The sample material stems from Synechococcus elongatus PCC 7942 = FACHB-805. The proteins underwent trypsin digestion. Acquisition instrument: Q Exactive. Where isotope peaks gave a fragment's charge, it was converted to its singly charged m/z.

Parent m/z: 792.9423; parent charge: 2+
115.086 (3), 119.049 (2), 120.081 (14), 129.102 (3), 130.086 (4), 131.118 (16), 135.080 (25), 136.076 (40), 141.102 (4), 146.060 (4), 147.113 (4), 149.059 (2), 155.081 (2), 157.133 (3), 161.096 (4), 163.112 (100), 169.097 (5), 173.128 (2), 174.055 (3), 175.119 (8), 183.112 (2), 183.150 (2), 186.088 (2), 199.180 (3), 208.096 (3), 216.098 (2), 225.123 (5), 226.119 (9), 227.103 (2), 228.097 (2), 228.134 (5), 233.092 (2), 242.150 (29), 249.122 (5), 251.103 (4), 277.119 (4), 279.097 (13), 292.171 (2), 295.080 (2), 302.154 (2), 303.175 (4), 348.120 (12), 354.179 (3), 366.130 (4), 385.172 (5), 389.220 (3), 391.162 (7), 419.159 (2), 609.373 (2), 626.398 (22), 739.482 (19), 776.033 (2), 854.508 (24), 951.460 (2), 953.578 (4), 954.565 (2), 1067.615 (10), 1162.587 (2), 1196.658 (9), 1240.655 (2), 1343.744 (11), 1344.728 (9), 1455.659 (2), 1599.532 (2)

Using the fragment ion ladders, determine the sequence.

At charge 2+, a precursor m/z of 792.9423 gives a neutral mass of 1583.870 Da.

y ions, from the C-terminus, starting at water plus a proton (19.018):
y1 175.119: +156.101 = R
y2 303.175: +128.056 = Q
y ion 626.398: +323.223 = a gap, not read here
y ion 739.482: +113.084 = L/I
y ion 854.508: +115.026 = D
y ion 953.578: +99.070 = V
y ion 1067.615: +114.037 = N
y ion 1196.658: +129.043 = E
Interval from the last y ion to the full peptide (MH+): 388.22 = a gap, not read here

b ladder, starting at 1.007 for a proton, read from the N-terminus:
b2 242.150: +241.143 = maybe L/I + Q; order not shown
b3 389.220: +147.070 = F

These steps get as far as {241.143}FENVDL{323.223}QR, leaving the gaps open. Leu and Ile weigh the same, so both are written L.

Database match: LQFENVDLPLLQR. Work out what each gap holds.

241.143: LQ, 241.143 by calculation
323.223: PLL, 323.221 by calculation
Peptide mass: 1583.867 Da (calculated).

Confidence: 99%
Peak identities: 120.08 (imm(F)); 175.12 (y1); 225.12 (b2-NH3); 242.15 (b2); 303.18 (y2); 389.22 (b3); 391.16 (internal FEN); 609.37 (y5-NH3); 626.40 (y5); 739.48 (y6); 854.51 (y7); 953.58 (y8); 1067.62 (y9); 1196.66 (y10)